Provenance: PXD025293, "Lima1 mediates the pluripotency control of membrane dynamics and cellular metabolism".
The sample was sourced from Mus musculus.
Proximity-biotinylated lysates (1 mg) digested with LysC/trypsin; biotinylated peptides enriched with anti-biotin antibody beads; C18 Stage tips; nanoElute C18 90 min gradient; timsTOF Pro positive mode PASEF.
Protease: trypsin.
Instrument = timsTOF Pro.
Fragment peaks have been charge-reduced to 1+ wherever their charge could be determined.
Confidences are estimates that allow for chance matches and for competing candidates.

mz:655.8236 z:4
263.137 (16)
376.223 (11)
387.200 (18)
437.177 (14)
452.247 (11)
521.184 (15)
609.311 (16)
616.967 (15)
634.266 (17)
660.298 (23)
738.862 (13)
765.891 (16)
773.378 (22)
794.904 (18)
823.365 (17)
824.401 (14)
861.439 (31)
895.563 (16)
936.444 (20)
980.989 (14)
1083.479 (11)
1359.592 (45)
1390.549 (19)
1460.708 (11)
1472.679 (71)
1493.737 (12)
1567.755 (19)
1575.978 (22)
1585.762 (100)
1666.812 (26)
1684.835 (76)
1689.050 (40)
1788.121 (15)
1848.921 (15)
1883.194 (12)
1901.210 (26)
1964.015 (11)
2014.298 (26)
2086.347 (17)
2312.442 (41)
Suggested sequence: IDALSC(+57.02)LYVILC(+57.02)NHSPQVFHPH
Probability: 90%
Elemental formula: C118H178N32O32S2
Theoretical neutral mass: 2619.2726 Da
Precursor mass error: -2.8 ppm
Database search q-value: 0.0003
Taxon: Mus musculus
Measured neutral mass: 2619.265 Da
Termini: one end was not made by the enzyme
Residues whose order the peaks leave open: I1-C6, C12-S15, P16-H22
Labelled peaks: int YV (263.137), int LYV (376.223), int PQVFH (609.311), b6 (660.298), b7 (773.378), y7 (861.439), b8 (936.444), y16++ (980.989), y11 (1359.592), y12 (1472.679), y13-H2O (1567.755), y13 (1585.762), y14-H2O (1666.812), y14 (1684.835)